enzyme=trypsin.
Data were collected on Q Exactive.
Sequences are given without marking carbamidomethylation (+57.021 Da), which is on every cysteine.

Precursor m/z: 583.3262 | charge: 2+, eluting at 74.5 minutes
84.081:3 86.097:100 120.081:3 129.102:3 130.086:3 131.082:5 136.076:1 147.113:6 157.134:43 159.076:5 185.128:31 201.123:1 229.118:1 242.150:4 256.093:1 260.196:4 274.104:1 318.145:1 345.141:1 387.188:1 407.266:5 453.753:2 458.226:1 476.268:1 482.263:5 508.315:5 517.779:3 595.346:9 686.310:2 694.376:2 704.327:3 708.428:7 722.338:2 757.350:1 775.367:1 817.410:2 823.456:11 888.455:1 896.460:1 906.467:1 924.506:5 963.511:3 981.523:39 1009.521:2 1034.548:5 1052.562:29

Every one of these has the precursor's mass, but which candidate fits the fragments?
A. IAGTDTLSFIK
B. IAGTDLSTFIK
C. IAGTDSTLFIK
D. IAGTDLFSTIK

Candidate B, IAGTDLSTFIK.

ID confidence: 99%
Fragment annotation: 84.08: immonium K-NH3, 86.10: immonium L/I, 120.08: immonium F, 129.10: y_1-H2O, 130.09: y_1-NH3, 131.08: int GT-CO, 147.11: y_1, 157.13: a_2, 159.08: int GT, 185.13: b_2, 201.12: int LS, 229.12: int DL, 242.15: b_3, 256.09: int GTD-H2O, 260.20: y_2, 274.10: int GTD, 345.14: int AGTD, 387.19: int GTDL, 407.27: y_3, 453.75: y_8-H2O++, 458.23: b_5, 482.26: y_9-H2O++, 508.32: y_4, 517.78: y_10-H2O++, 595.35: y_5, 708.43: y_6, 823.46: y_7, 888.46: b_9-H2O, 906.47: b_9, 924.51: y_8, 963.51: y_9-H2O, 981.52: y_9, 1034.55: y_10-H2O, 1052.56: y_10